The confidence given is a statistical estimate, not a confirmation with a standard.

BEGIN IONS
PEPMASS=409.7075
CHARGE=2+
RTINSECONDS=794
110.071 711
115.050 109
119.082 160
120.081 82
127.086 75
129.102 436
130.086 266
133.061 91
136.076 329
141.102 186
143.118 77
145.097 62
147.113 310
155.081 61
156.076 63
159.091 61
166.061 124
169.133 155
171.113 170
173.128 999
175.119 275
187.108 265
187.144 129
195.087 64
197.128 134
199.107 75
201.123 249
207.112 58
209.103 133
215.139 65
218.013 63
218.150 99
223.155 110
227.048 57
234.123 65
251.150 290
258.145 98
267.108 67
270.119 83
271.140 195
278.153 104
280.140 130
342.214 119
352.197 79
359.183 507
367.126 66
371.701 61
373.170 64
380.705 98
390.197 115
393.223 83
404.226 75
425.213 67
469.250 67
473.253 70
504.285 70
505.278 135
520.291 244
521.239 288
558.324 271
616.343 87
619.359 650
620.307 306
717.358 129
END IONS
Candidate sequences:
* TPVMNEK [0.99]
PTMs: none | Elemental formula: C34H59N9O12S | Calculated monoisotopic mass: 817.4004 Da | Share of listed intensity explained: 25% | Bond coverage: 5 of 6 | Source protein: U3 small nucleolar ribonucleoprotein protein MPP10 (A0A0F7SFV7) | Protein positions: 550-556 | Organism: Phaffia rhodozyma | Measured neutral mass: 817.400 Da | Stretches of unproven order: N5-E6
Assignments: 129.10 is y1-H2O | 130.09 is y1-NH3 | 147.11 is y1 | 171.11 is a2 | 199.11 is b2 | 258.15 is y2-H2O | 359.18 is y6++ | 373.17 is y3-NH3 | 390.20 is y3 | 521.24 is y4 | 620.31 is y5 | 717.36 is y6

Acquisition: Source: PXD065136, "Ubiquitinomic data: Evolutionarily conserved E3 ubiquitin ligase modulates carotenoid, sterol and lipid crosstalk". The origin of the sample is Phaffia rhodozyma. Experimental condition: strain: CBS 6938; genotype: wild type; material: cells; time: 12 h culture; extract: K-ε-GG ubiquitin remnant peptide enrichment. Cleavage enzyme: trypsin. These are HCD spectra acquired on Q Exactive HF-X.